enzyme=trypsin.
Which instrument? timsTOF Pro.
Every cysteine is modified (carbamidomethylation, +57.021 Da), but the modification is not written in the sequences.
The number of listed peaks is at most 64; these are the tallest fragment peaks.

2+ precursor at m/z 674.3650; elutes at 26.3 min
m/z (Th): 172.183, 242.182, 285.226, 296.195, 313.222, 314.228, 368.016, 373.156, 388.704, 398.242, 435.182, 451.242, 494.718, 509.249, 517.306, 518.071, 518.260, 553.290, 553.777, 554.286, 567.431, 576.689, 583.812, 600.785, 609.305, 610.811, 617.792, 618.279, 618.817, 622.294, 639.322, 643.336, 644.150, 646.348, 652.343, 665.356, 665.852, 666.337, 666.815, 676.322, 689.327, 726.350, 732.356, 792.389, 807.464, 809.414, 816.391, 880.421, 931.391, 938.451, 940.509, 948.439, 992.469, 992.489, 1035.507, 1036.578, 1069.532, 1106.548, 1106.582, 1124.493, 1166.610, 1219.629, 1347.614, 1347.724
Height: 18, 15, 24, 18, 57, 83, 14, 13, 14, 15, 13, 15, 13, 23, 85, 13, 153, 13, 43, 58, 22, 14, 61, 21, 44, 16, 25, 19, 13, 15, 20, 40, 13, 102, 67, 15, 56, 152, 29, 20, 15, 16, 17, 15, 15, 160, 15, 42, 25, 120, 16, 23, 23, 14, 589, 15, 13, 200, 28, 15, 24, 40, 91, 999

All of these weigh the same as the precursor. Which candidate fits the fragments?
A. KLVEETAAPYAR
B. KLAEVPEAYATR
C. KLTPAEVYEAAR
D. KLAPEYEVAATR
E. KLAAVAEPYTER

D, KLAPEYEVAATR.

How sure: 99%
Peaks accounted for:
| m/z | ion |
|---|---|
| 242.182 | b2 |
| 285.226 | a3 |
| 296.195 | b3-NH3 |
| 313.222 | b3 |
| 509.249 | y9-H2O++ |
| 517.306 | y5 |
| 518.260 | y9++ |
| 553.777 | y10++ |
| 646.348 | y6 |
| 665.356 | parent-H2O++ |
| 665.852 | parent-NH3++ |
| 792.389 | y7-NH3 |
| 809.414 | y7 |
| 938.451 | y8 |
| 1035.507 | y9 |
| 1106.548 | y10 |
| 1219.629 | y11 |
| 1347.724 | parent |